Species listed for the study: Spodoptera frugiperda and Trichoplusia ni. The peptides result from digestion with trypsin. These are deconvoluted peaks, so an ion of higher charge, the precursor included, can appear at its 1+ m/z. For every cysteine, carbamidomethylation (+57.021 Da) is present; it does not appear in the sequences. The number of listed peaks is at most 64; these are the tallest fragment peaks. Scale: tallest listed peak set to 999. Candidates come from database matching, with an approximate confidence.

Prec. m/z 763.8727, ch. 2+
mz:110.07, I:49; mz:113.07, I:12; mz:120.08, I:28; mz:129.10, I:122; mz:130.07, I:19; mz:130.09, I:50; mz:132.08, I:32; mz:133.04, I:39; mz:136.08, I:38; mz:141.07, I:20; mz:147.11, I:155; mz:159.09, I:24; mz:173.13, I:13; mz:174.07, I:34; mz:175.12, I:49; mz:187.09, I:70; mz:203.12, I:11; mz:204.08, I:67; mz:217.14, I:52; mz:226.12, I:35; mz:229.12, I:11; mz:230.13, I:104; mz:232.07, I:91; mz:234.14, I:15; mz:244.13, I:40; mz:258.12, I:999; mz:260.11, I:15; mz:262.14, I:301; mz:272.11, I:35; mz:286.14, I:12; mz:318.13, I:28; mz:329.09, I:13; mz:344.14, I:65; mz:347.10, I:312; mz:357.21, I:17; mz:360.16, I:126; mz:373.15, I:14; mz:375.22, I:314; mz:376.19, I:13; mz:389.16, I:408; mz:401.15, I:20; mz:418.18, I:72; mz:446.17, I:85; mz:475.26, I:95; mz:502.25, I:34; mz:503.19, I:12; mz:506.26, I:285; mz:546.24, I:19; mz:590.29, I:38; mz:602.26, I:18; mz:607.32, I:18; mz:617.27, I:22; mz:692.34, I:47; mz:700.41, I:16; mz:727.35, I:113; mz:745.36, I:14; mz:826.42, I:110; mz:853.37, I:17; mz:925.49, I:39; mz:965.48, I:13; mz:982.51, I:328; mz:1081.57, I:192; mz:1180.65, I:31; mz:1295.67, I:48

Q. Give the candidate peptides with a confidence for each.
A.
* CADVVGVVHDVSNR (99%)

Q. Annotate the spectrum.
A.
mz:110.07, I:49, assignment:immonium H; mz:113.07, I:12, assignment:?; mz:120.08, I:28, assignment:?; mz:129.10, I:122, assignment:?; mz:130.07, I:19, assignment:?; mz:130.09, I:50, assignment:?; mz:132.08, I:32, assignment:?; mz:133.04, I:39, assignment:a1; mz:136.08, I:38, assignment:?; mz:141.07, I:20, assignment:?; mz:147.11, I:155, assignment:?; mz:159.09, I:24, assignment:?; mz:173.13, I:13, assignment:?; mz:174.07, I:34, assignment:?; mz:175.12, I:49, assignment:y1; mz:187.09, I:70, assignment:?; mz:203.12, I:11, assignment:?; mz:204.08, I:67, assignment:a2; mz:217.14, I:52, assignment:?; mz:226.12, I:35, assignment:?; mz:229.12, I:11, assignment:?; mz:230.13, I:104, assignment:?; mz:232.07, I:91, assignment:b2; mz:234.14, I:15, assignment:?; mz:244.13, I:40, assignment:?; mz:258.12, I:999, assignment:?; mz:260.11, I:15, assignment:?; mz:262.14, I:301, assignment:?; mz:272.11, I:35, assignment:?; mz:286.14, I:12, assignment:int(ADV); mz:318.13, I:28, assignment:?; mz:329.09, I:13, assignment:b3-H2O; mz:344.14, I:65, assignment:?; mz:347.10, I:312, assignment:b3; mz:357.21, I:17, assignment:?; mz:360.16, I:126, assignment:?; mz:373.15, I:14, assignment:?; mz:375.22, I:314, assignment:?; mz:376.19, I:13, assignment:y3; mz:389.16, I:408, assignment:?; mz:401.15, I:20, assignment:?; mz:418.18, I:72, assignment:a4; mz:446.17, I:85, assignment:b4; mz:475.26, I:95, assignment:y4; mz:502.25, I:34, assignment:?; mz:503.19, I:12, assignment:?; mz:506.26, I:285, assignment:?; mz:546.24, I:19, assignment:?; mz:590.29, I:38, assignment:y5; mz:602.26, I:18, assignment:b6; mz:607.32, I:18, assignment:?; mz:617.27, I:22, assignment:?; mz:692.34, I:47, assignment:?; mz:700.41, I:16, assignment:?; mz:727.35, I:113, assignment:y6; mz:745.36, I:14, assignment:?; mz:826.42, I:110, assignment:y7; mz:853.37, I:17, assignment:?; mz:925.49, I:39, assignment:y8; mz:965.48, I:13, assignment:y9-NH3; mz:982.51, I:328, assignment:y9; mz:1081.57, I:192, assignment:y10; mz:1180.65, I:31, assignment:y11; mz:1295.67, I:48, assignment:y12